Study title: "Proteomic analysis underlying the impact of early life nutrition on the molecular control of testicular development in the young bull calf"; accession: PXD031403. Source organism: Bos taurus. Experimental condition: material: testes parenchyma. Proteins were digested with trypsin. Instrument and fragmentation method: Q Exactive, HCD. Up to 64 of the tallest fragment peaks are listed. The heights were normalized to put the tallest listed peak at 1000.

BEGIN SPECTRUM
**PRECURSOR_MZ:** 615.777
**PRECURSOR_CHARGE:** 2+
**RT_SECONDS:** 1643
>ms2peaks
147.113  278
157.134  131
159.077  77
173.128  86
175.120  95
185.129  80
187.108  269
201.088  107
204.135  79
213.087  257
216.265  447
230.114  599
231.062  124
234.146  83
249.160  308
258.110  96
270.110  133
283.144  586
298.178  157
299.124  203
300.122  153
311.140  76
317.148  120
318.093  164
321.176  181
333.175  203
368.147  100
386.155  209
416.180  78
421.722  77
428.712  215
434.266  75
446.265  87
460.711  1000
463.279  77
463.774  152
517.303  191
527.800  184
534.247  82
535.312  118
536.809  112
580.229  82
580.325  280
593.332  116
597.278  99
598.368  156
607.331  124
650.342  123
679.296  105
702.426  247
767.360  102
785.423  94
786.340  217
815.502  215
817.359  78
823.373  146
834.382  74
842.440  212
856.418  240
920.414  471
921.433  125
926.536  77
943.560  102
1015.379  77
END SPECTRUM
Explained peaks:
147.113,y1
920.414,y8
460.711,y8^2
534.247,y9^2
311.140,b2
856.418,y8-CH4SO
428.712,y8-CH4SO^2
283.144,a2
Proposed peptides:
1. YFPGQESQM(ox)K: fairly confident, 90%
Mods: oxidation on M9; Chemical formula: C54H79N13O18S; Bonds covered: 3 of 9; From protein: Transmembrane and ubiquitin-like domain-containing protein 2 (TMUB2, Q2HJA8); Position in protein: 203-212; Protein's organism: Bos taurus; Neutral mass: 1229.539 Da; Residues whose order the peaks leave open: P3-M9